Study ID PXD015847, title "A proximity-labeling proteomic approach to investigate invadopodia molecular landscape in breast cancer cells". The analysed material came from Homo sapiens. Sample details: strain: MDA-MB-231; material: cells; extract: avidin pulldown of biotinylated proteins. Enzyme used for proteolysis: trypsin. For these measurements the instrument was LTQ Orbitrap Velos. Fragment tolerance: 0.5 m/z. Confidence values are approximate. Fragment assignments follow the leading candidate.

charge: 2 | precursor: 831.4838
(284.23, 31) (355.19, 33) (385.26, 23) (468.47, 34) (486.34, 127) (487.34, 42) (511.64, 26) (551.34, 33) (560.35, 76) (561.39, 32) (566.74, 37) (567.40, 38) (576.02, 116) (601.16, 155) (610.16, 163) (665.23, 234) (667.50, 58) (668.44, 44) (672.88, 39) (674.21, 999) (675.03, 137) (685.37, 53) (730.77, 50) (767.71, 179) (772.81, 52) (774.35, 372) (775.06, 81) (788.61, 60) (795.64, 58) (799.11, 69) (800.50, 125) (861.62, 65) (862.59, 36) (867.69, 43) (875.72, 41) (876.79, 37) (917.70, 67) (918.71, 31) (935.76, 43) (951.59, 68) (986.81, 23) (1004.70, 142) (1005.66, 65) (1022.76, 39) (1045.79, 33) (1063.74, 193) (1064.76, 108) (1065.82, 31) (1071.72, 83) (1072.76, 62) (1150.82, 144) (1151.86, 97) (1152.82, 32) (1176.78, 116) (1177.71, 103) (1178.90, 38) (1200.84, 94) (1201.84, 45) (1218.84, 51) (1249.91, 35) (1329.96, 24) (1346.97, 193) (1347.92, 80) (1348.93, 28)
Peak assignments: 486.34 y4 | 867.69 y7 | 1063.74 y9 | 1150.82 y10 | 576.02 y10 2+ | 1249.91 y11 | 1346.97 y12 | 674.21 y12 2+ | 774.35 y14 2+ | 795.64 b8 | 951.59 b9 | 1176.78 b11 | 1045.79 y9-H2O | 1329.96 y12-NH3 | 665.23 y12-H2O 2+ | 385.26 a4 | 487.34 y4 isotope | 1064.76 y9 isotope | 1151.86 y10 isotope | 1177.71 b11 isotope | 1347.92 y12 isotope
Plausible peptides:
* N[Deamidated]SIPVSPVRPKPIEK (0.90)
Formula: C75H128N20O22
Error: +1.1 ppm
Explained intensity: 55%
Bond coverage: 8 of 14
Organism: Homo sapiens
Observed mass: 1660.953 Da
Residues the ladder does not order: S2-I3, P7-V8, P10-K11, P12-K15